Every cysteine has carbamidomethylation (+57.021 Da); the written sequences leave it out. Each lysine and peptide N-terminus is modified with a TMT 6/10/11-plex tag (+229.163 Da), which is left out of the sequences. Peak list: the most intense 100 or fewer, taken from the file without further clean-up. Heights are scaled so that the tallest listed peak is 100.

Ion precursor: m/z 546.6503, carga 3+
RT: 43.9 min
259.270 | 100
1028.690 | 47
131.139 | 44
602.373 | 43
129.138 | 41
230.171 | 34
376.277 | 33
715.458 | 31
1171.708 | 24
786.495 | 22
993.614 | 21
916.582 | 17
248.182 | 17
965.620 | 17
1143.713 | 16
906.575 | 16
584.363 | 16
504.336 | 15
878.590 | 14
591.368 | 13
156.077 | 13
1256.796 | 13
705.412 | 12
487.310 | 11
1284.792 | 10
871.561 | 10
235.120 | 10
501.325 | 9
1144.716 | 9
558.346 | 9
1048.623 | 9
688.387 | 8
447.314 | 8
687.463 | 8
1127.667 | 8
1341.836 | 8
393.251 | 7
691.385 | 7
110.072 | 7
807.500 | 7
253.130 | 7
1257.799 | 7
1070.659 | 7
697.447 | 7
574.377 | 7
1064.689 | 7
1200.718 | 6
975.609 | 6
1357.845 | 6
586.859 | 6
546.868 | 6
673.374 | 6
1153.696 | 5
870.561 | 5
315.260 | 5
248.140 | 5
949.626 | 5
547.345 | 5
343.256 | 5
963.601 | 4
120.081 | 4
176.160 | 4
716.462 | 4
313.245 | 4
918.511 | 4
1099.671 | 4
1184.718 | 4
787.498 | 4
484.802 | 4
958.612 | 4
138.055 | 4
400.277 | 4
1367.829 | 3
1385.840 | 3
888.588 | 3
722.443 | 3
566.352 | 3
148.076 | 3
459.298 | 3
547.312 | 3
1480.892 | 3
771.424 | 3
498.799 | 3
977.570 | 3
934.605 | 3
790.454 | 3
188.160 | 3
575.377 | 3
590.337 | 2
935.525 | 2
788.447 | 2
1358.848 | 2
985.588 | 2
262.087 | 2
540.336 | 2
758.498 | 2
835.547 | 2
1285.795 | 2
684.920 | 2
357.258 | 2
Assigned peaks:
129.138  reporter ion
131.139  reporter ion
230.171  intact tag
315.260  a1
343.256  b1
376.277  y1
400.277  b2
487.310  y2-NH3
501.325  b3
504.336  y2
574.377  a4
584.363  b4-H2O
591.368  y3
602.373  b4
687.463  a5
688.387  y4-NH3
697.447  b5-H2O
705.412  y4
715.458  b5
716.462  b5 iso1
758.498  a6
786.495  b6
787.498  b6 iso1
788.447  y5-CH4SO
Match: IGTTLAM[+15.9949]NSQK (0.99)
Molecular formula: C64[13C]8H126N16[15N]2O22S | Intensity explained: 38% | Bond coverage: 10 of 10 | Measured neutral mass: 1636.929 Da | Order taken from the database: none
Probably mixed in: TGTTTVQFQAK (3+, m/z 547.32): y2 447.314, y3 575.377, b4 590.337, b5 691.385, y4 722.443, b6 790.454, b7 918.511

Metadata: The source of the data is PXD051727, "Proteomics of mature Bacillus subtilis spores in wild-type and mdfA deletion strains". The sample was prepared from Bacillus subtilis PY79. Sample conditions: strain: PY79; material: mature spores; extract: high pH reversed-phase peptide fraction; fraction: 6. Proteins were digested with trypsin. The peptides were measured on Orbitrap Fusion.